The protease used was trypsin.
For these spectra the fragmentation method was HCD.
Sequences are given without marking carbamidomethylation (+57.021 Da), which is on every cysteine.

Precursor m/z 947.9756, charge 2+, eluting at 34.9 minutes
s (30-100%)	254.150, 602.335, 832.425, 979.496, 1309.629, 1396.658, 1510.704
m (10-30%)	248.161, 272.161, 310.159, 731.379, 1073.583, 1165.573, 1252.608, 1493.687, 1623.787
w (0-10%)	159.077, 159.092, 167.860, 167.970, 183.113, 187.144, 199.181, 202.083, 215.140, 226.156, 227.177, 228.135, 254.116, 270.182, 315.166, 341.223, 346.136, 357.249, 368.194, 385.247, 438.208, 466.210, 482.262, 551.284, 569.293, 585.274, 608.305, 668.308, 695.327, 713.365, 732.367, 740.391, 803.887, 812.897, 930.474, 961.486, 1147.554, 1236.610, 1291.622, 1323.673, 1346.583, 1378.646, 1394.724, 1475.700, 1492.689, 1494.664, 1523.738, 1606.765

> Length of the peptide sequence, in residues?
It has 15 residues.

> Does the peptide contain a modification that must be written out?
Yes: biotinylation on K13.

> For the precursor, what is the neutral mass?
In daltons, 1893.937, from (m/z − 1.00728) × 2.

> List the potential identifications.
GTIINSGSWFTEK[Biotin]TK (90%)

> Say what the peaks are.
b_2: 159.077
imm W: 159.092
internal TI-28: 187.144
internal II-28: 199.181
internal NS: 202.083
internal TI: 215.140
internal II: 227.177
internal IN: 228.135
y_2: 248.161
b_3-18: 254.150
b_3: 272.161
internal INS: 315.166
internal NSGS: 346.136
a_4: 357.249
b_4: 385.247
b_5-17: 482.262
b_6-17: 569.293
internal TEK[Biotin]: 585.274
y_3: 602.335
y_4-18: 713.365
y_4: 731.379
y_12-17^2: 803.887
y_5: 832.425
y_6-18: 961.486
y_6: 979.496
b_11-17: 1147.554
y_7: 1165.573
y_8: 1252.608
y_9-18: 1291.622
y_9: 1309.629
y_10-18: 1378.646
y_10: 1396.658
y_11-18: 1492.689
y_11-17: 1493.687
y_11: 1510.704
y_12-17: 1606.765
y_12: 1623.787

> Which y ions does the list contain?
y2, y3, y4, y5, y6, y7, y8, y9, y10, y11 and y12.

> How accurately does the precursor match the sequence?
The deviation from the calculated m/z of 947.9720 is +3.8 ppm.